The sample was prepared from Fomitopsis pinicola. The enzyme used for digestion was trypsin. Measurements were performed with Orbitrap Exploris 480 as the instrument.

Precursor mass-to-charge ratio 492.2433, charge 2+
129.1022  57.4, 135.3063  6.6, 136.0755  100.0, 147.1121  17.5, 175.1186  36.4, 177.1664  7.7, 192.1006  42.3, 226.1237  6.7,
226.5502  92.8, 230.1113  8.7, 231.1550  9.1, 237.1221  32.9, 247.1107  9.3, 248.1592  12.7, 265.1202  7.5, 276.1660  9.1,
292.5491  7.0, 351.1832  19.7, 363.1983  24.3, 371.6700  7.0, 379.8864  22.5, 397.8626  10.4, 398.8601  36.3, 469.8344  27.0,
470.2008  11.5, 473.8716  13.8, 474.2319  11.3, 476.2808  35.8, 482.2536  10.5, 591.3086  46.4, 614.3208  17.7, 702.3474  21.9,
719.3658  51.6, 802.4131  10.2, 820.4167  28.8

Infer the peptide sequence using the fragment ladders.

The precursor has m/z 492.2433 and charge 2+, which gives a neutral mass of 982.472 Da.

y ions: C-terminus first, starting mass water plus a proton (19.018):
y1 175.1186: +156.1008 = R
y2 276.1660: +101.0474 = T
y3 363.1983: +87.0323 = S
y4 476.2808: +113.0825 = L/I
y5 591.3086: +115.0278 = D
y6 719.3658: +128.0572 = Q
y7 820.4167: +101.0509 = T
Interval from the last y ion to the full peptide (MH+): 163.06 = Y

Spectrum assigned to YTQDISTR (calc. 982.472 Da). The mass differences alone cannot distinguish L from I.

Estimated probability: 0.99
Interpreted peaks: 136.0755 (immonium Y), 175.1186 (y1), 230.1113 (internal TQ), 237.1221 (a2), 265.1202 (b2), 276.1660 (y2), 351.1832 (y6-H2O²⁺), 363.1983 (y3), 476.2808 (y4), 591.3086 (y5), 702.3474 (y6-NH3), 719.3658 (y6), 820.4167 (y7)